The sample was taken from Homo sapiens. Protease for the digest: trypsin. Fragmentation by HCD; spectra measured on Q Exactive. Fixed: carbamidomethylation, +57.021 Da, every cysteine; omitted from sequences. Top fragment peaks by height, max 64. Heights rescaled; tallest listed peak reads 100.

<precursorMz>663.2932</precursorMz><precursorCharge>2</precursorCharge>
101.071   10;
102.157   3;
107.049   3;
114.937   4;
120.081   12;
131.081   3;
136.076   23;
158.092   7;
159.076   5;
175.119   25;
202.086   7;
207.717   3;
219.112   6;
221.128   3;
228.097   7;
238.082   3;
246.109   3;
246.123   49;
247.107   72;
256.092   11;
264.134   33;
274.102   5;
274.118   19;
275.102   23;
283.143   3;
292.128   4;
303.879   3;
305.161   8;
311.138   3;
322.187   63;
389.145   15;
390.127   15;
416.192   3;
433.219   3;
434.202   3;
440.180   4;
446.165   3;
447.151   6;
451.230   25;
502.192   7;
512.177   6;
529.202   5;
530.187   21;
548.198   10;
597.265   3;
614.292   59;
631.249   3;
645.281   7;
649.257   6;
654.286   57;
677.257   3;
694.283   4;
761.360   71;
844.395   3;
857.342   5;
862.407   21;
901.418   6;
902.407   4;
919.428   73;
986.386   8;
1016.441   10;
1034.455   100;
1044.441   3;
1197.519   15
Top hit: QYDGTFYEFR
Confidence: confident
Close rivals: none
Explained intensity: 77%
Backbone bonds with an ion: 9 of 9
Order not shown by the fragments: none
Marked peaks:
101.071   10 "a1";
102.157   3 "unassigned";
107.049   3 "unassigned";
114.937   4 "unassigned";
120.081   12 "imm. F";
131.081   3 "internal GT-CO";
136.076   23 "imm. Y";
158.092   7 "y1-NH3";
159.076   5 "internal GT";
175.119   25 "y1";
202.086   7 "unassigned";
207.717   3 "unassigned";
219.112   6 "unassigned";
221.128   3 "unassigned";
228.097   7 "unassigned";
238.082   3 "unassigned";
246.109   3 "unassigned";
246.123   49 "unassigned";
247.107   72 "unassigned";
256.092   11 "internal DGT-H2O";
264.134   33 "a2";
274.102   5 "internal DGT";
274.118   19 "b2-H2O";
275.102   23 "b2-NH3";
283.143   3 "internal FY-CO";
292.128   4 "b2";
303.879   3 "unassigned";
305.161   8 "y2-NH3";
311.138   3 "internal FY";
322.187   63 "y2";
389.145   15 "b3-H2O";
390.127   15 "b3-NH3";
416.192   3 "unassigned";
433.219   3 "y3-H2O";
434.202   3 "y3-NH3";
440.180   4 "internal FYE";
446.165   3 "b4-H2O";
447.151   6 "b4-NH3";
451.230   25 "y3";
502.192   7 "unassigned";
512.177   6 "unassigned";
529.202   5 "unassigned";
530.187   21 "unassigned";
548.198   10 "b5-NH3";
597.265   3 "y4-NH3";
614.292   59 "y4";
631.249   3 "unassigned";
645.281   7 "unassigned";
649.257   6 "unassigned";
654.286   57 "p-H2O 2+";
677.257   3 "unassigned";
694.283   4 "b6-H2O";
761.360   71 "y5";
844.395   3 "y6-H2O";
857.342   5 "b7-H2O";
862.407   21 "y6";
901.418   6 "y7-H2O";
902.407   4 "y7-NH3";
919.428   73 "y7";
986.386   8 "b8-H2O";
1016.441   10 "y8-H2O";
1034.455   100 "y8";
1044.441   3 "unassigned";
1197.519   15 "y9"